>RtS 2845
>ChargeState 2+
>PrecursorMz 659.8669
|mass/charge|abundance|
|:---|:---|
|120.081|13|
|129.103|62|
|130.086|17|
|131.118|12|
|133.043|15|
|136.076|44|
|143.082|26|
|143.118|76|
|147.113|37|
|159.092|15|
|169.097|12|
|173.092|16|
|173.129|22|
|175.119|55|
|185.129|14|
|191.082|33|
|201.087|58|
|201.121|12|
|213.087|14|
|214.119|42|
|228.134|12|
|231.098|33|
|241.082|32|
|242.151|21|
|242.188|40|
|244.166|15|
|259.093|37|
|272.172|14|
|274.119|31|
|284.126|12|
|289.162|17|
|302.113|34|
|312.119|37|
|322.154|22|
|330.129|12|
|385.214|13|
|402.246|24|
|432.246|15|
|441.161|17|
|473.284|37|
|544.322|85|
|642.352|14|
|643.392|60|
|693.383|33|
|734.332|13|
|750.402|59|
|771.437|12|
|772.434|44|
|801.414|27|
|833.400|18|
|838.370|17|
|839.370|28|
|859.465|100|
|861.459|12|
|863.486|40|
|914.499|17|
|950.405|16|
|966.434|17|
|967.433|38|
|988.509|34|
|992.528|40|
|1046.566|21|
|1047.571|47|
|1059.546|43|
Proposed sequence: AAALELGPH(cam)NIR
Estimated confidence: 0.75
Other contenders: none of these, 0.25
Annotated peaks: y1 at 175.119; y3 at 402.246; y5 at 693.383; y6 at 750.402; y7 at 863.486; y7++ at 432.246; y8 at 992.528; b2 at 143.082; b3 at 214.119

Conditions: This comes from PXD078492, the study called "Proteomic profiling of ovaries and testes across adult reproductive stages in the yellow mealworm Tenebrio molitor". The sample under study is from Tenebrio molitor. Sample details: material: ovary; time: 1 days post-eclosion. Protease for the digest: trypsin. The mass spectrometer used was Q Exactive HF, with HCD as the fragmentation method.